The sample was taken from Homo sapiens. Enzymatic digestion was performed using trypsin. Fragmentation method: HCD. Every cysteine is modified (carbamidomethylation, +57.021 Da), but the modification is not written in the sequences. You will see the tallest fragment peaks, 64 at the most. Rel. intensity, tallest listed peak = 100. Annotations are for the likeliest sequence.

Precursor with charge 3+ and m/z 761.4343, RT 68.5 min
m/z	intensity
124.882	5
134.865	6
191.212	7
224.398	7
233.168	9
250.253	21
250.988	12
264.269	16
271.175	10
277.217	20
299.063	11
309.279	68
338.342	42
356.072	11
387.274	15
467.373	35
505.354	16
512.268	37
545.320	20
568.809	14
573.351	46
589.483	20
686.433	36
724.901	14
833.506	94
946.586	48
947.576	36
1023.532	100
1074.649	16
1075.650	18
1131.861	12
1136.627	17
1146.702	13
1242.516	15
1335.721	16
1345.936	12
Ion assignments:
b8	1023.53
y6	833.51
y7	946.59
y4	573.35
b8++	512.27
y5	686.43
b4	545.32
y8 isotope	1075.65
b9	1136.63
b11	1335.72
y8	1074.65
y3	387.27
b9++	568.81
b12++	724.90
y2-NH3	271.18
Peptide call: RQFIYSLDLAQLFIWVLR as its M+1 isotope (good)
Molecular formula: C111H169N27O25; Calculated monoisotopic mass: 2280.2783 Da; Organism: Homo sapiens; Observed mass: 2281.281 Da (M+1 peak); Residues whose order the peaks leave open: R1-I4, Y5-D8, V16-R18